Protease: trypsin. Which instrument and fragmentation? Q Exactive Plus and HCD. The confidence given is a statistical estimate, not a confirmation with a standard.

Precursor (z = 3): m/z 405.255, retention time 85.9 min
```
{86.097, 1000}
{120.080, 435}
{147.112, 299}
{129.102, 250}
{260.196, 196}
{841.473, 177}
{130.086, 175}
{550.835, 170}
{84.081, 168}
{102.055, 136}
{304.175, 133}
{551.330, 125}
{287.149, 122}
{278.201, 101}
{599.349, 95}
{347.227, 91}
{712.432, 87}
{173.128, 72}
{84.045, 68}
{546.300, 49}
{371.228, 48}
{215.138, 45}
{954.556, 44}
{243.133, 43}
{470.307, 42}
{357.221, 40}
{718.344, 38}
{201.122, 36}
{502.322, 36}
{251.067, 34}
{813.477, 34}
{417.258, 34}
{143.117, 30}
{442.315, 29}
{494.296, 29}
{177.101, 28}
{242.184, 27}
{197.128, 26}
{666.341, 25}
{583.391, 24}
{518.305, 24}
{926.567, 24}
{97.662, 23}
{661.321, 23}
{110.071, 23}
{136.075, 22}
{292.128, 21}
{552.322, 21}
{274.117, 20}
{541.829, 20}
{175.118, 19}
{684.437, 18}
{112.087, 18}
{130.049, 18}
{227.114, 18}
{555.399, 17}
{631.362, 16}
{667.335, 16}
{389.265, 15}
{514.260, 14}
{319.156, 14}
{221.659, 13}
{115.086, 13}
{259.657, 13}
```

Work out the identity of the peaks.
y1 +K at 147.112 | y2 +L at 260.196 | y4 +IE at 502.322 | y5 +E at 631.362 | y9 2+ at 550.835 | b2 +IS at 201.122 | b3 +R at 357.221 | b4 +L at 470.307 | b5 +L at 583.391 | b6 +E at 712.432 | b8 +IE at 954.556 | y1-H2O at 129.102 | y1-NH3 at 130.086 | y2-H2O at 242.184 | y3-H2O at 371.228 | y9-H2O 2+ at 541.829 | a2 at 173.128 | a4 at 442.315 | a5 at 555.399 | a6 at 684.437 | a8 at 926.567 | int LE-CO at 215.138 | int LE at 243.133 | immonium E-H2O at 84.045 | immonium K-NH3 at 84.081 | immonium L/I at 86.097 | immonium E at 102.055 | immonium R-NH3 at 112.087

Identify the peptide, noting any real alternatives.
ISRLLEIELK
Certainty: almost certain
Likely co-fragmented peptide: FRIEDGFSLK (3+, m/z 404.55): b2 at 304.175 | y3 at 347.227 | b3 at 417.258 | y4 at 494.296 | b4 at 546.300 | y6 at 666.341 | b6 at 718.344